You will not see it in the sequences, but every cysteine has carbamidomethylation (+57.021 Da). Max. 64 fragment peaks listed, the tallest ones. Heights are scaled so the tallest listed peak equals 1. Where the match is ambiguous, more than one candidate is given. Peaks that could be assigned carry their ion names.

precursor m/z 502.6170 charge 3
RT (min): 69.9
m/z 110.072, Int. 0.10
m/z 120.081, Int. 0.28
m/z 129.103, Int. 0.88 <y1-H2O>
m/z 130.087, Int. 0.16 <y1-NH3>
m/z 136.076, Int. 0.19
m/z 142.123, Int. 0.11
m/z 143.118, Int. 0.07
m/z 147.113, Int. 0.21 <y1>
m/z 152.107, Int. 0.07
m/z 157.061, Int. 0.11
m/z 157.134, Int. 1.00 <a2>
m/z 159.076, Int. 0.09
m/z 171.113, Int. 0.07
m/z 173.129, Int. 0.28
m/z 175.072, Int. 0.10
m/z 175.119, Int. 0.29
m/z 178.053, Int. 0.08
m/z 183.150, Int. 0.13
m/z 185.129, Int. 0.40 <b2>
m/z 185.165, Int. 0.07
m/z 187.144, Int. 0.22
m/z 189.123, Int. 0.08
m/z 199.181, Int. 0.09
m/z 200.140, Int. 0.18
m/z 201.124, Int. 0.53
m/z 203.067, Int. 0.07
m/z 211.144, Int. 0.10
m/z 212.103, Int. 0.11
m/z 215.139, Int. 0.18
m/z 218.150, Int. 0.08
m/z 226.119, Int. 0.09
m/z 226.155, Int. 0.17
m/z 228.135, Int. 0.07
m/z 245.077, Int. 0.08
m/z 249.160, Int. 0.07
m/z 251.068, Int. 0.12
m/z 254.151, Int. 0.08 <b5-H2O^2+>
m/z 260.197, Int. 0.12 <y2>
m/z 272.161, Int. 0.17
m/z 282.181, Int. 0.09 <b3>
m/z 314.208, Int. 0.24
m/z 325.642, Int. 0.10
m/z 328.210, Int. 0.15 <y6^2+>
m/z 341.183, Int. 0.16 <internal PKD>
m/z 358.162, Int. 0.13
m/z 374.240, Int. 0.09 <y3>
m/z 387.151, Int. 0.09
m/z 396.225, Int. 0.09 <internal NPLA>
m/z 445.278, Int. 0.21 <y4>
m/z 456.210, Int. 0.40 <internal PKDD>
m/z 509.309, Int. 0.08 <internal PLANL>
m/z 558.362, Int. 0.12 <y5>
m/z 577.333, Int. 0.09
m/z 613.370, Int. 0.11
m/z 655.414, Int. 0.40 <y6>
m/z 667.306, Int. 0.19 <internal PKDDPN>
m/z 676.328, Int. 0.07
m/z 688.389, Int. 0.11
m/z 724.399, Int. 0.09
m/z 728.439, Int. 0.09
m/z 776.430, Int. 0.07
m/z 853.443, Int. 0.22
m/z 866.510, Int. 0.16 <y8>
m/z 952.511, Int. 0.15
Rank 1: AIPKDDPNPLANLK [0.99]
Molecular formula: C67H112N18O21 | Mass error: +2.8 ppm | Cleavages seen: 9 of 13 | Measured neutral mass: 1504.829 Da | Order not shown by the fragments: A1-I2, K4-D6, P7-N8

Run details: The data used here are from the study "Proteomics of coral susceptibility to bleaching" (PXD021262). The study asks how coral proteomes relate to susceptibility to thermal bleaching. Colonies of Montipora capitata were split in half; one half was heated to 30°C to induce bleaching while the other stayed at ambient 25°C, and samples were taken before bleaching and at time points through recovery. The sample: organism: Montipora capitata; material: coral tissue and skeletal matrix. The digestion used trypsin. Instrument: Q Exactive; fragmentation: HCD.